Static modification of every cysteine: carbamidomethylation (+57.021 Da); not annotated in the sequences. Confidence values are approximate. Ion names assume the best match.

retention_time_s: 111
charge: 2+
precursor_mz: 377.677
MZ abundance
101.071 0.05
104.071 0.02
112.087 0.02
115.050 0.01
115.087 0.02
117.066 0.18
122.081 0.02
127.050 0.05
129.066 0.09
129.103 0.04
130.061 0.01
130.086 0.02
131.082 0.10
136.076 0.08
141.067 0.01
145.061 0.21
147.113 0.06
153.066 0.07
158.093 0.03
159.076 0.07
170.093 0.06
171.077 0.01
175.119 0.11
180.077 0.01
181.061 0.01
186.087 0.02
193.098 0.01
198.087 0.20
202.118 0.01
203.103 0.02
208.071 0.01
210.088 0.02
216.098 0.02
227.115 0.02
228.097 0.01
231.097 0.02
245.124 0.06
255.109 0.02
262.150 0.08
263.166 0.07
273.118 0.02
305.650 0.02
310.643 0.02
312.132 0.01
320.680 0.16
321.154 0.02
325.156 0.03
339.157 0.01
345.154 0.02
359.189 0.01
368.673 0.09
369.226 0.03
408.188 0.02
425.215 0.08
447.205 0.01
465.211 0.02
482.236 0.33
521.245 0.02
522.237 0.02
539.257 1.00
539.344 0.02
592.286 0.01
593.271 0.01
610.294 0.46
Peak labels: 175.12 -> y1 +R; 262.15 -> y2 +S; 425.22 -> y3 +Y; 482.24 -> y4 +G; 539.26 -> y5 +G; 610.29 -> y6 +A; 305.65 -> y6^2; 145.06 -> b2 +GS; 216.10 -> b3 +A; 273.12 -> b4 +G; 158.09 -> y1-NH3; 245.12 -> y2-NH3; 408.19 -> y3-NH3; 465.21 -> y4-NH3; 521.25 -> y5-H2O; 592.29 -> y6-H2O; 593.27 -> y6-NH3; 127.05 -> b2-H2O; 198.09 -> b3-H2O; 255.11 -> b4-H2O; 312.13 -> b5-H2O; 117.07 -> a2; 368.67 -> parent-H2O^2; 101.07 -> internal-AG-CO; 115.05 -> internal-GG; 129.07 -> internal-AG; 131.08 -> internal-SA-CO; 141.07 -> internal-SA-H2O; 159.08 -> internal-SA; 186.09 -> internal-AGG; 112.09 -> R-NH3 immonium; 136.08 -> Y immonium
Best match: GSAGGYSR [99%]
PTMs: none
Molecular formula: C30H47N11O12
Calculated monoisotopic mass: 753.3406 Da
Intensity explained: 80%
Bond coverage: 6 of 7
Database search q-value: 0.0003
Precursor neutral mass: 753.339 Da

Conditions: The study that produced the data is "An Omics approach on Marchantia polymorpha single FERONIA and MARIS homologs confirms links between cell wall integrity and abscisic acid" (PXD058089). The sample analysed here came from Marchantia polymorpha. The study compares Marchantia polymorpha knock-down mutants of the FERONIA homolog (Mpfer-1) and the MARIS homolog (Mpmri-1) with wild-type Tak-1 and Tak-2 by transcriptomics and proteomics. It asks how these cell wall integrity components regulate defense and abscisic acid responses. Experimental condition: run type: fraction series; material: thallus with rhizoids; pooled conditions: Tak-1, Tak-2, Mpfer-1, Mpmri-1; extract: strong cation exchange fractionation; fraction: SCX fraction 6. The peptides result from digestion with trypsin. How were the spectra acquired? On Q Exactive Plus, using HCD.